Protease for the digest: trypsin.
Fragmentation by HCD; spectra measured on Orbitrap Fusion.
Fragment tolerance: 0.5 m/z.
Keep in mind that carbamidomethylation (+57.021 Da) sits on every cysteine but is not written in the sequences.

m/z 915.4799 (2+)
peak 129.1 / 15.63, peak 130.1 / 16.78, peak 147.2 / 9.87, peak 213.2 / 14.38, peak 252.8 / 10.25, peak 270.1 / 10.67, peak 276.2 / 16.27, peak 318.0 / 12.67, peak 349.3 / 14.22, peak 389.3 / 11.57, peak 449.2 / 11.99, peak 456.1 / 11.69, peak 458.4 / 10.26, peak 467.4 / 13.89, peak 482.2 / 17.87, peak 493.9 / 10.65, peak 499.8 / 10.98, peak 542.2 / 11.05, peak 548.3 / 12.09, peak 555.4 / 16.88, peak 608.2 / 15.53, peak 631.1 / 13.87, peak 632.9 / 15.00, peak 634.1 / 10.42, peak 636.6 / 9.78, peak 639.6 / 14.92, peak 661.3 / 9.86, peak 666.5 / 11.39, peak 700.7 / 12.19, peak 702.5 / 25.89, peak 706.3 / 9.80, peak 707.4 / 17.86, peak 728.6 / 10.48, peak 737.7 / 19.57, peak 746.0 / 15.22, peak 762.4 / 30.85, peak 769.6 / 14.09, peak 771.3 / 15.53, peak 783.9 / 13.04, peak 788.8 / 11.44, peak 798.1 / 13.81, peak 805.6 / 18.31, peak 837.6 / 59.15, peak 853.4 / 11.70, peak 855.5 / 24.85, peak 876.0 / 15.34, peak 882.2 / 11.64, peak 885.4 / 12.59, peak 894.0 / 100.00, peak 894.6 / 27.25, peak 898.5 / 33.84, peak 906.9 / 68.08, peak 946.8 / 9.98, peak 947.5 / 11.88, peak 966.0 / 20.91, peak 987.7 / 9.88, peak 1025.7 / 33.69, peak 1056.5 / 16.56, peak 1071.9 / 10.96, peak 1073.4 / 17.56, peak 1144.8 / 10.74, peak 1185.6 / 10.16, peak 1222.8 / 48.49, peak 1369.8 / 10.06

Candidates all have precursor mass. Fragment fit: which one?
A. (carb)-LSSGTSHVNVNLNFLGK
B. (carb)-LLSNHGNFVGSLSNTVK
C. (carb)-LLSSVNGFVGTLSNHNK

Final answer: B, (carb)-LLSNHGNFVGSLSNTVK. Matched b and y ions per candidate: 4 for A, 12 for B and 4 for C.

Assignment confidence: probable
Peak identities:
y1: 147.2
y5: 548.3
y6: 661.3
y8: 805.6
y12: 1222.8
y14 2+: 737.7
y16 2+: 837.6
b2: 270.1
b5: 608.2
b9: 1025.7
b13: 1369.8
y1-NH3: 130.1
b7-NH3: 762.4
a1 or y1-H2O: 129.1
prec-H2O 2+: 906.9